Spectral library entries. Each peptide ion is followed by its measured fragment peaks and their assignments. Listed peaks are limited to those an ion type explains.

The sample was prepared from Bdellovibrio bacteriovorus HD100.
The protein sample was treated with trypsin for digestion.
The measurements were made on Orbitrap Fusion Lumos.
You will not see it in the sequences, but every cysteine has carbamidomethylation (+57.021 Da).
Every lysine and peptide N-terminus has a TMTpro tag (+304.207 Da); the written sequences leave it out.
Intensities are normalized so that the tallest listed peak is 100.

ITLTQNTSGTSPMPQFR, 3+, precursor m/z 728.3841
175.1187 19 y1+
216.0975 11 int(NT)
226.1180 16 int(PQ)
230.1135 9 int(TQ)
305.2143 7 whole tag
390.3045 7 a1+
418.2982 53 b1+
501.3358 15 b2-H2O+
519.3463 66 b2+
530.2712 27 y4-NH3+
547.2972 70 y4+
632.4301 86 b3+
715.4676 27 b4-H2O+
733.4771 57 b4+
775.3896 100 y6+
843.5259 12 b5-H2O+
861.5375 35 b5+
862.4227 45 y7+
963.4666 17 y8+
975.5786 15 b6+
1020.4898 42 y9+
1089.5145 8 y10-H2O+
1107.5231 37 y10+
1208.5731 13 y11+
Confidence: very strong, 99%